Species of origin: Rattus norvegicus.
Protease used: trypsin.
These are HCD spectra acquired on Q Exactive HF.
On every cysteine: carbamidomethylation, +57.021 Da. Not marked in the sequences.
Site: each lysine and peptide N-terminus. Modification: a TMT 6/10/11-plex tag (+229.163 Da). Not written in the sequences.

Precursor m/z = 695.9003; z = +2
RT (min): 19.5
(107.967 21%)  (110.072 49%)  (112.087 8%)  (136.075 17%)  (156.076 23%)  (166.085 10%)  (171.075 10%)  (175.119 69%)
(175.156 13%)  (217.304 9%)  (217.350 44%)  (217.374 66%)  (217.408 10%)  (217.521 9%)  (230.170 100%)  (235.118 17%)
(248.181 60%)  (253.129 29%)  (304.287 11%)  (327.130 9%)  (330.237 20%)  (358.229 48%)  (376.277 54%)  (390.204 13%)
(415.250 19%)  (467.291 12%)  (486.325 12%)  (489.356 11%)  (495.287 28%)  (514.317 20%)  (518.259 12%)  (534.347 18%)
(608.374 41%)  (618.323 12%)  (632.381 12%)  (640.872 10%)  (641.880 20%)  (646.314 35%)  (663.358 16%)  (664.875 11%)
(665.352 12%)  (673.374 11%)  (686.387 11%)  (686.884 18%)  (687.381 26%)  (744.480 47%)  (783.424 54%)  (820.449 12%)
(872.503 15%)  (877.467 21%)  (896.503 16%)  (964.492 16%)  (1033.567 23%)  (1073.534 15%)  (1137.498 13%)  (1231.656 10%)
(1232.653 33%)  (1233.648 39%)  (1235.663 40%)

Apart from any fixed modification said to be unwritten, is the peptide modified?
No, none to report.

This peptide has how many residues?
Length: 9 residues.

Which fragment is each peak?
m/z 175.119: y1
m/z 783.424: y6
m/z 896.503: y7
m/z 1033.567: y8
m/z 358.229: b1
m/z 495.287: b2
m/z 608.374: b3
m/z 330.237: a1
m/z 467.291: a2
m/z 686.884: precursor-H2O(2+)
m/z 687.381: precursor-NH3(2+)
m/z 110.072: immonium H
m/z 112.087: immonium R-NH3
m/z 230.170: tag ion

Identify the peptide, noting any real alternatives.
QHLPVFQHR (prob. 95%)

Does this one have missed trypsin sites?
None present.

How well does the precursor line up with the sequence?
The m/z calculates to 695.8989, so the error is +2.0 ppm.

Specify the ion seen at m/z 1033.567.
Identity of m/z 1033.567: y8 - the last 8 residues (HLPVFQHR), charge 1+.

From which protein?
Deaminated glutathione amidase (Nit1, Q7TQ94), residues 307 to 315.